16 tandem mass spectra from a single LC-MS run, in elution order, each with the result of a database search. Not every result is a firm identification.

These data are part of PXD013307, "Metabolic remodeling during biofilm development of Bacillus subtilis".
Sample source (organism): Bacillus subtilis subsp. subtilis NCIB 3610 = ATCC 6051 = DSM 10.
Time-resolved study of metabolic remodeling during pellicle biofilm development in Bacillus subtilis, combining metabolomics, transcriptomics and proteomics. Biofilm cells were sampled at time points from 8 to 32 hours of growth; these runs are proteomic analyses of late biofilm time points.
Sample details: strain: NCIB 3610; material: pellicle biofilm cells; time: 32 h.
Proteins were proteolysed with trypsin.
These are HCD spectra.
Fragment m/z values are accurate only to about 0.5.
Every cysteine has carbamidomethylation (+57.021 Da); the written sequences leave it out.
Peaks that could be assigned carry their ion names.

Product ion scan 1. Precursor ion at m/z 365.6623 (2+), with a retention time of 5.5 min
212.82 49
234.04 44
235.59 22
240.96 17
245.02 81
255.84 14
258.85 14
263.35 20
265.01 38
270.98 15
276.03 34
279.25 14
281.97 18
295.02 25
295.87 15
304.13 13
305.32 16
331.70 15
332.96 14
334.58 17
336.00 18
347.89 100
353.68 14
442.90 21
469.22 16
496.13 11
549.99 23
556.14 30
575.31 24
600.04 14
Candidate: unknown

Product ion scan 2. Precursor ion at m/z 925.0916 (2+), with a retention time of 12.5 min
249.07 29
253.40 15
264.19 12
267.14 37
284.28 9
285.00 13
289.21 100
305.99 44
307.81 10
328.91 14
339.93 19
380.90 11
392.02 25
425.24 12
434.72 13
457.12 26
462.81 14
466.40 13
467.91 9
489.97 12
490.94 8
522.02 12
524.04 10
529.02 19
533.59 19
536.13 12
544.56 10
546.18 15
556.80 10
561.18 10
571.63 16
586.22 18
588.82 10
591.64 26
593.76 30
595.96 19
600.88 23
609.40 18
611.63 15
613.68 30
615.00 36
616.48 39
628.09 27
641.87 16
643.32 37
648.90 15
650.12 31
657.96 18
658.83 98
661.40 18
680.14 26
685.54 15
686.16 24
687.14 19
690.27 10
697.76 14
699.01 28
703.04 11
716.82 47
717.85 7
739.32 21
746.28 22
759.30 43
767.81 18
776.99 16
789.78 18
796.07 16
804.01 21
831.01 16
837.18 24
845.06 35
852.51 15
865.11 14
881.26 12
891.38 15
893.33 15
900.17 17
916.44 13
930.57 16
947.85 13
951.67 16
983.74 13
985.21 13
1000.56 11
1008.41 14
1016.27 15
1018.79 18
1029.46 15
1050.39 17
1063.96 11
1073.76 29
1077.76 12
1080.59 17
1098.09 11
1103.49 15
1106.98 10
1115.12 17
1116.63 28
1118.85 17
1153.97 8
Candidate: unidentified

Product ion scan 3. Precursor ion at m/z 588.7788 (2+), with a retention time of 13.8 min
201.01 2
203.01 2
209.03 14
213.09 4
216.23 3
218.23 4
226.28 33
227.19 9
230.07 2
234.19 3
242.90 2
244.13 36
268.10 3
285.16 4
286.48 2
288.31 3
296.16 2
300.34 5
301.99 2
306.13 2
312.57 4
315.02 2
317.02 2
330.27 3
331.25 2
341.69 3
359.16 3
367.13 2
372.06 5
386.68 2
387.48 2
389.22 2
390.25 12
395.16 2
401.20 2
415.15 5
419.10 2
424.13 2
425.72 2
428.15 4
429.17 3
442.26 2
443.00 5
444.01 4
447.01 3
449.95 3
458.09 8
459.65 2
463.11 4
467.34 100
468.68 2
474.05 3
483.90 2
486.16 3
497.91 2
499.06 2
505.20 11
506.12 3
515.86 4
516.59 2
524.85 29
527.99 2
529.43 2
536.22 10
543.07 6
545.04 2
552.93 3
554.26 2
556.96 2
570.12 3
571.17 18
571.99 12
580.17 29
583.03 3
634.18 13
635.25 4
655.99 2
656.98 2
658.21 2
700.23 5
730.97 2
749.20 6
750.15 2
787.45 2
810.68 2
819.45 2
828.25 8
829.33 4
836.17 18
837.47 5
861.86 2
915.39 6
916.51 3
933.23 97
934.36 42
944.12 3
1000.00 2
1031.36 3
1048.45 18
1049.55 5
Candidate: no confident match

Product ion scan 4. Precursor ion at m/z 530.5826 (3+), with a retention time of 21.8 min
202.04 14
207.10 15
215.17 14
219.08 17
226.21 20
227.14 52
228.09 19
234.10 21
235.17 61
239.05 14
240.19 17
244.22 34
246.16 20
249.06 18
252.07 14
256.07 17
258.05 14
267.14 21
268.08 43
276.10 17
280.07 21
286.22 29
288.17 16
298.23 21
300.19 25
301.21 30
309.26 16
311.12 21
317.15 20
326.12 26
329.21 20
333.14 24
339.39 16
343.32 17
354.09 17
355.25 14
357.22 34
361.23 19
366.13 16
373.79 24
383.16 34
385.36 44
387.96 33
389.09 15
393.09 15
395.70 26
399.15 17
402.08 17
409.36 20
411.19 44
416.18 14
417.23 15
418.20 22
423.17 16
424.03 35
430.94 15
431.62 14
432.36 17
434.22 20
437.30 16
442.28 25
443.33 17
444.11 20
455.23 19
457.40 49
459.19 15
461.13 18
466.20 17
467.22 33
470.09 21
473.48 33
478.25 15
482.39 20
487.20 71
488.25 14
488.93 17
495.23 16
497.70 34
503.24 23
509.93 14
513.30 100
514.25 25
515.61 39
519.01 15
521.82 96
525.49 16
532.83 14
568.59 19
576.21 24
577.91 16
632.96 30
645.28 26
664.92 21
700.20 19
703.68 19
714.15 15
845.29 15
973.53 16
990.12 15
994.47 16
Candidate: unidentified

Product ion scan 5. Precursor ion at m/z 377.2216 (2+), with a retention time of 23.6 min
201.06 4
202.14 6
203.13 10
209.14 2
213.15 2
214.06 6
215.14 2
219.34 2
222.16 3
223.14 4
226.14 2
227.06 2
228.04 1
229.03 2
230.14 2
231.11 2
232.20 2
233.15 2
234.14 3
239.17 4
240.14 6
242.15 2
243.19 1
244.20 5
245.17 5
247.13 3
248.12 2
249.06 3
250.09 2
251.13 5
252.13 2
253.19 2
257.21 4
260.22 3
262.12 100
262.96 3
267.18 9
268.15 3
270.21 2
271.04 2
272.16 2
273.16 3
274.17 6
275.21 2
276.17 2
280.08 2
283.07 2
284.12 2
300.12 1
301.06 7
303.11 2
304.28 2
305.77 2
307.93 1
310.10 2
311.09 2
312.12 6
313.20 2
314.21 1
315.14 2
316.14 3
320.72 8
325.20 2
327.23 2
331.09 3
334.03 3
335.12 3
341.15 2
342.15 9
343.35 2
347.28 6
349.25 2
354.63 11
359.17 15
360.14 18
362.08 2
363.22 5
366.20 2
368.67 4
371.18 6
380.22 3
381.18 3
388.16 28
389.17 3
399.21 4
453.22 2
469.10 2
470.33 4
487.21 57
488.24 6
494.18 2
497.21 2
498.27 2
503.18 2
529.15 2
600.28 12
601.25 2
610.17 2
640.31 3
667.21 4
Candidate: no confident match

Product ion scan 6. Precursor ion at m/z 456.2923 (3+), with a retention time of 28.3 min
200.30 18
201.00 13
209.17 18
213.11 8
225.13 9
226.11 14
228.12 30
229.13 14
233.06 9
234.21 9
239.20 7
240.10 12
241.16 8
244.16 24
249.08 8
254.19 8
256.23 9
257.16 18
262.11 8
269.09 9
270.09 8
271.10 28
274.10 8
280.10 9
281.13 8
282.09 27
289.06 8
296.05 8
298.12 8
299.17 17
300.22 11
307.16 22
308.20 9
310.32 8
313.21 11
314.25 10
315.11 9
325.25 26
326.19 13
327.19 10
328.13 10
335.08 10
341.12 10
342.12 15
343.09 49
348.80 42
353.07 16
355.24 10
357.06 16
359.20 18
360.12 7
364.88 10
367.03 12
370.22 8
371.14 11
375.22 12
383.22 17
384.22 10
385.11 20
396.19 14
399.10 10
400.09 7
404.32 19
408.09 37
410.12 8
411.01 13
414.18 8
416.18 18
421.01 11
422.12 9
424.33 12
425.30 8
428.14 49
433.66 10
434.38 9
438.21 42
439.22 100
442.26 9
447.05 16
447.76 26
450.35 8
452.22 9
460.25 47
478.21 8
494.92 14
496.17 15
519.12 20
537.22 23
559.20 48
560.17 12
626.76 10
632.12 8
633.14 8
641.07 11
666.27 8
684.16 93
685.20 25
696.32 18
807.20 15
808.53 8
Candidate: no confident match

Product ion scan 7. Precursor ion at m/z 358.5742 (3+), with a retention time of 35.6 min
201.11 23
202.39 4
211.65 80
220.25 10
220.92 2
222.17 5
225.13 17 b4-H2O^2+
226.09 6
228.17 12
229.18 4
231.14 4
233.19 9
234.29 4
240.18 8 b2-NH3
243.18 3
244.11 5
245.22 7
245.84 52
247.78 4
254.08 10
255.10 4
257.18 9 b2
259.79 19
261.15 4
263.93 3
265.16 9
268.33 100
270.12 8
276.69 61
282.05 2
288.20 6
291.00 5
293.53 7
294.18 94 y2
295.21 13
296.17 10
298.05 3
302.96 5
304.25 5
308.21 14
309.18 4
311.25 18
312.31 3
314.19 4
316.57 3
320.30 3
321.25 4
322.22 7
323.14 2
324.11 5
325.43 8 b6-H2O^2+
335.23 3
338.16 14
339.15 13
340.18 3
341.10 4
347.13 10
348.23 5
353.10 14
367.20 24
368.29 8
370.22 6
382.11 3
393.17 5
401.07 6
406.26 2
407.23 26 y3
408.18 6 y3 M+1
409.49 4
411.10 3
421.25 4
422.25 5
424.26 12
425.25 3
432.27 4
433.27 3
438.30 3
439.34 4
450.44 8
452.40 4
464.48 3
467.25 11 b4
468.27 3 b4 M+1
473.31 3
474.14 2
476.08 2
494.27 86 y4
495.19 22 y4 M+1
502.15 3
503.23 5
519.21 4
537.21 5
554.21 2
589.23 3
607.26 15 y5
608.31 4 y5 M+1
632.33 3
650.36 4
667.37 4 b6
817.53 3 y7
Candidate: KKPLLSLFK
Certainty: probable, 85%

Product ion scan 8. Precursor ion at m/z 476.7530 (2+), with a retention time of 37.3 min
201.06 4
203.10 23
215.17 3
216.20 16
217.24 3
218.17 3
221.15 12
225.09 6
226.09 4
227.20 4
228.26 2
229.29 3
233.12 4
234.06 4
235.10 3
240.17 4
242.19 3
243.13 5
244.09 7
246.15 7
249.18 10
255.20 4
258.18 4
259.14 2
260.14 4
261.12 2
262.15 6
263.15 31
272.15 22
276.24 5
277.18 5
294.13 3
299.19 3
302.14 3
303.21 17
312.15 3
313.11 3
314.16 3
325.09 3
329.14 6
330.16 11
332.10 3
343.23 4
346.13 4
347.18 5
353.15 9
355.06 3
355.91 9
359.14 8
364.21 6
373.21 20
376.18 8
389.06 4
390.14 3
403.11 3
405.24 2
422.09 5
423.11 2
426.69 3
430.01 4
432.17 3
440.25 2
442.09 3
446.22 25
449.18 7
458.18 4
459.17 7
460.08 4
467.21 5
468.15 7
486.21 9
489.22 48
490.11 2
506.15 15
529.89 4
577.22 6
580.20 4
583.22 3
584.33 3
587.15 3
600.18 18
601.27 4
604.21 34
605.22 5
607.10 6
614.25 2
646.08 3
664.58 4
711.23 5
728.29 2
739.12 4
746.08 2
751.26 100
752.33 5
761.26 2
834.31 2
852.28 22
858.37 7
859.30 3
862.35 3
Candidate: no confident match

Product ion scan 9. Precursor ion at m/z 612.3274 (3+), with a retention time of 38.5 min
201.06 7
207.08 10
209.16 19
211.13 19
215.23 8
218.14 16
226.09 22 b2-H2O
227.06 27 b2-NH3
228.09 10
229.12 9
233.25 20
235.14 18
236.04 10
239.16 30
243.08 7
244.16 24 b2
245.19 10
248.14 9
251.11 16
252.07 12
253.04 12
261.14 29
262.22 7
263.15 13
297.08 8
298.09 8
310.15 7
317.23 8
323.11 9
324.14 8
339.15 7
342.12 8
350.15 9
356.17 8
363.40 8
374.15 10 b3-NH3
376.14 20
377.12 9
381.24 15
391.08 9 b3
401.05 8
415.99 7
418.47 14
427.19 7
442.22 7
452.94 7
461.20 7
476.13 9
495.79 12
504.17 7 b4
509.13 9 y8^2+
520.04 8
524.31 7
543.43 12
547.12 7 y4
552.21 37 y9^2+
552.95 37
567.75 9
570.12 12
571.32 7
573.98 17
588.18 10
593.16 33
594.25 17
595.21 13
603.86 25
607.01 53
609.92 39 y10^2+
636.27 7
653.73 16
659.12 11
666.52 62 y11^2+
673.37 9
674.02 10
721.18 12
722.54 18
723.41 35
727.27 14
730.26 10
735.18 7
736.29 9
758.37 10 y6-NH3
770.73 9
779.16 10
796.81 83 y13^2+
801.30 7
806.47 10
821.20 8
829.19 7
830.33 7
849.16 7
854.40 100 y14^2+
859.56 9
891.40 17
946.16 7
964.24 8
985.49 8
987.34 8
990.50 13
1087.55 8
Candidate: KDFIIDSLQVEESRR
Certainty: confident, 98%

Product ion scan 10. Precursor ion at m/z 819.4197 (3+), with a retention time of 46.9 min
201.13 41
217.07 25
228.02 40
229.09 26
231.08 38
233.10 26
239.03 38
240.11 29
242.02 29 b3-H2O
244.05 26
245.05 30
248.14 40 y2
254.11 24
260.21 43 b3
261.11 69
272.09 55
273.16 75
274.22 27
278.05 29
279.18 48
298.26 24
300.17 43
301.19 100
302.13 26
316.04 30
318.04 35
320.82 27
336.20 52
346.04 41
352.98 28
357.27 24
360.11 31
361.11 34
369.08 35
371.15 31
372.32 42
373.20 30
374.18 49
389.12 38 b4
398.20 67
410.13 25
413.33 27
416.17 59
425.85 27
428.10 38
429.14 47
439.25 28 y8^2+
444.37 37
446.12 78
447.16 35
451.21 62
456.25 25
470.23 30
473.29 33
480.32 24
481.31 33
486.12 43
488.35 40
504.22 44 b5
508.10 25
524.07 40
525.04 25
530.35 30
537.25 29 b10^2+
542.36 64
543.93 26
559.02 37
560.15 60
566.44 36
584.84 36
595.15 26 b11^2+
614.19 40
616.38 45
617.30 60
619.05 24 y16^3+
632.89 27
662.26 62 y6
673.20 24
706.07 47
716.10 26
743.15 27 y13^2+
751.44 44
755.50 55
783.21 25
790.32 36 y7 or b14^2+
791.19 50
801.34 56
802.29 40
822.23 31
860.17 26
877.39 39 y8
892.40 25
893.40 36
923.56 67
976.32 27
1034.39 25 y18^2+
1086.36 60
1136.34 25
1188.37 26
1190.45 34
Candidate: ASTEDVQKLTDEYVSKIDSVTK
Certainty: probable, 95%

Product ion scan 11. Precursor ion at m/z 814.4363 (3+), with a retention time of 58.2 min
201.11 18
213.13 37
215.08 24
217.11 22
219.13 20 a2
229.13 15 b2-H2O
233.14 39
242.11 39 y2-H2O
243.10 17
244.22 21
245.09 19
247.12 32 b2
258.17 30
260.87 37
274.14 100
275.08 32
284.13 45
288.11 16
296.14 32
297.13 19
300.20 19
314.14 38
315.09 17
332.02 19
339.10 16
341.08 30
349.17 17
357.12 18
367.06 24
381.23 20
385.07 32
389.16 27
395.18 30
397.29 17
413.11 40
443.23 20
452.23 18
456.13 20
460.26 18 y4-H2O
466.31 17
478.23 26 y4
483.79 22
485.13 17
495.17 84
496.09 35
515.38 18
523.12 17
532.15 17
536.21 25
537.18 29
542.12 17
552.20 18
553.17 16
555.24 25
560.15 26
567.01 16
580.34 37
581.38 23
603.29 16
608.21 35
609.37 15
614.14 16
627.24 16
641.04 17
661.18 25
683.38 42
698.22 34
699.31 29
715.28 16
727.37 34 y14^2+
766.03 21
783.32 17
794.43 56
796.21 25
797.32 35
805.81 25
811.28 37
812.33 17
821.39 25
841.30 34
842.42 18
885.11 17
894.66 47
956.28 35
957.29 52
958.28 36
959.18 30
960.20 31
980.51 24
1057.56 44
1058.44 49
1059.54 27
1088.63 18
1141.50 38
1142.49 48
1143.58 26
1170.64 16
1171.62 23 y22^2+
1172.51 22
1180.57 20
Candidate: VM(+15.99)NSLNNLSFTMIAAIGGLFALK
Certainty: unlikely, 30%

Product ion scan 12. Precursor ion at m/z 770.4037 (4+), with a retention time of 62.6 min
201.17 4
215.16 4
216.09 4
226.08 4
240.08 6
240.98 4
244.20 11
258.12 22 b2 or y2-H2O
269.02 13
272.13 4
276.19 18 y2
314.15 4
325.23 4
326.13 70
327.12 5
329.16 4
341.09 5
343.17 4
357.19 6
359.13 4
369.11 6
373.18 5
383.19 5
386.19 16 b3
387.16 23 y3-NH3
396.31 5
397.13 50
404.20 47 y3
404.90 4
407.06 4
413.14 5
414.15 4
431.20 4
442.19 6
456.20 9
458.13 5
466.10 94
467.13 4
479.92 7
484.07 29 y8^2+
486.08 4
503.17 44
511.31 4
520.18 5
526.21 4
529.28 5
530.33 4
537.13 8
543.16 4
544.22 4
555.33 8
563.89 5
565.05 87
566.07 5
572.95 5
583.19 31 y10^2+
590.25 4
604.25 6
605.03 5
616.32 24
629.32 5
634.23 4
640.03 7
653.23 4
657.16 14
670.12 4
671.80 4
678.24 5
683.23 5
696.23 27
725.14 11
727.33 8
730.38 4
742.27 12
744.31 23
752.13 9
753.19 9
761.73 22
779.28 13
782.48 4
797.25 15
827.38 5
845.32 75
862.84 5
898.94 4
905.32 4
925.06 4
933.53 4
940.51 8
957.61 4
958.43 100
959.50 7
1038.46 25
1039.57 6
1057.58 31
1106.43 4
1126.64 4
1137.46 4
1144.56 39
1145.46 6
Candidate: KEKQLHYLVAINTDFITPLYDGDQTR
Certainty: unlikely, 35%

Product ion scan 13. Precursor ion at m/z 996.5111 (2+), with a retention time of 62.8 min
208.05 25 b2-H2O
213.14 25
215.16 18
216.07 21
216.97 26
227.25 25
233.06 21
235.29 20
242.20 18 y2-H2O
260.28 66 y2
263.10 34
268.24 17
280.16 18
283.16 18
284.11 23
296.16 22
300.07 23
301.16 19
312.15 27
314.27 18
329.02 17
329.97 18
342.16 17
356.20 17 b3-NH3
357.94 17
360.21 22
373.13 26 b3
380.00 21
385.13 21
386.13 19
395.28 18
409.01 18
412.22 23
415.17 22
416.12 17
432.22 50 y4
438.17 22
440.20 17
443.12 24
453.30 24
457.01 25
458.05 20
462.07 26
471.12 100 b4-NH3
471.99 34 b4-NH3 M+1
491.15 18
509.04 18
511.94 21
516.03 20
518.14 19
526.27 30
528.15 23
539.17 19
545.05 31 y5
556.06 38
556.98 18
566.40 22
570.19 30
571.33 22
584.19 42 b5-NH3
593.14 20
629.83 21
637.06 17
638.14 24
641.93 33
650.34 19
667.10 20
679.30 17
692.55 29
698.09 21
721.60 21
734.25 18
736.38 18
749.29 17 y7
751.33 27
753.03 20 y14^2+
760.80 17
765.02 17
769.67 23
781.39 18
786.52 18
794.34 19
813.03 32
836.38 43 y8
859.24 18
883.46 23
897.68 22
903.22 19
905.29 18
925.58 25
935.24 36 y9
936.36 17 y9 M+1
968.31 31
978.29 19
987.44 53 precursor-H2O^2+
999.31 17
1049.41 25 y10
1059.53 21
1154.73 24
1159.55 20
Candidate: QPFDLNDLNVSGFIGDIK
Certainty: confident, 99%

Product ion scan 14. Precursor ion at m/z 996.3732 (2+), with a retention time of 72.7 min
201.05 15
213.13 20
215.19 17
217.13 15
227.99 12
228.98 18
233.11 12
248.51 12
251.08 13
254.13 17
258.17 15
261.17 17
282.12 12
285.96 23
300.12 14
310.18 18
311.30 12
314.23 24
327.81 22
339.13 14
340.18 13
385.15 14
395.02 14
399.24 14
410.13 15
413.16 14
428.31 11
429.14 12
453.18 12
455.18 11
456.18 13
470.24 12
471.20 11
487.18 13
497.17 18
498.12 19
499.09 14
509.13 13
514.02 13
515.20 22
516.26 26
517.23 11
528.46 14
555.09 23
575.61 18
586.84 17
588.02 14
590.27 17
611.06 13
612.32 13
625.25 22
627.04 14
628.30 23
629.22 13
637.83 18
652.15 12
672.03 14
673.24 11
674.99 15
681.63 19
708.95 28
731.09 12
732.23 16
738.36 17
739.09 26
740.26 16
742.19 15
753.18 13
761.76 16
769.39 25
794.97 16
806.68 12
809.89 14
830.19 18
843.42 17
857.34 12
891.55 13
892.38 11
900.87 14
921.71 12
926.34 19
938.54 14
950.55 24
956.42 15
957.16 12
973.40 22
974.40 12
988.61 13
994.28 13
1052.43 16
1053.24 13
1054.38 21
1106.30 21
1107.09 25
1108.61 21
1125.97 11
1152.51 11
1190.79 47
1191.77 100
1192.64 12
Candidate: unidentified

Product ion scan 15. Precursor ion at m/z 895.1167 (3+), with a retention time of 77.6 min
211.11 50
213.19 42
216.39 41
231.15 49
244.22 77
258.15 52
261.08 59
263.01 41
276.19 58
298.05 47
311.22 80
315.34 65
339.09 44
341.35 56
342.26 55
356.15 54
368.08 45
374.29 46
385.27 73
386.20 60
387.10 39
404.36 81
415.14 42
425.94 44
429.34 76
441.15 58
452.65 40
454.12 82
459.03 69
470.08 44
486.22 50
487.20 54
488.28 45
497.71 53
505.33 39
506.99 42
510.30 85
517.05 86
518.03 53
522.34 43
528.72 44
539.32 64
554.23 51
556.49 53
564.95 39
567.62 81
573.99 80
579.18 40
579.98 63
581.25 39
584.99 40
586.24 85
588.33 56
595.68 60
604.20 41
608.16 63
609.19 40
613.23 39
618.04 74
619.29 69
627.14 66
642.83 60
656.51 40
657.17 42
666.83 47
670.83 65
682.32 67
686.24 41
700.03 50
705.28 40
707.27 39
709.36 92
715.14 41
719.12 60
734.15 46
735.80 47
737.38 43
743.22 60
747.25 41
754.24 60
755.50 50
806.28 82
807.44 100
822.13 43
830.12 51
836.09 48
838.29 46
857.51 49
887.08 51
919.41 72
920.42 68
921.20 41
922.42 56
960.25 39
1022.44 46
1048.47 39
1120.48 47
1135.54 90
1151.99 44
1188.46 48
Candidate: unidentified

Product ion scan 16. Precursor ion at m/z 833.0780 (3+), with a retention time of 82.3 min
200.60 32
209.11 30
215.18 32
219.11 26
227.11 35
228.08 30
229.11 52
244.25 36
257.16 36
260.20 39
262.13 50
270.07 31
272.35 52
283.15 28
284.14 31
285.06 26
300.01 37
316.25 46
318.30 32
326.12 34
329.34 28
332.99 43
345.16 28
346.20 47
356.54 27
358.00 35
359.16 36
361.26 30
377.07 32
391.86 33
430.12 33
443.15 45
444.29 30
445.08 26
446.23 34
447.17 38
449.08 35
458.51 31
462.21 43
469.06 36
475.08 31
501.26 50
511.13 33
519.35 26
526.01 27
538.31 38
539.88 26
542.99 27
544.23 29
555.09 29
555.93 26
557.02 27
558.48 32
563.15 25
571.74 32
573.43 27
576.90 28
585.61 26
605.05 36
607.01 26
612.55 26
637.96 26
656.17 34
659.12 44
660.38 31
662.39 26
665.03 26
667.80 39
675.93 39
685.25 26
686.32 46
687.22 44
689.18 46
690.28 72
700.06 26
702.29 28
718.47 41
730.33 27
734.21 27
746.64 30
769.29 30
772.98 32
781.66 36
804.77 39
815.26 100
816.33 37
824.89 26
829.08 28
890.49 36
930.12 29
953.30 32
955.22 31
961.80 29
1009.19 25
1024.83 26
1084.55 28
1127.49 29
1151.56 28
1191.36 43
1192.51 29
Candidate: not identified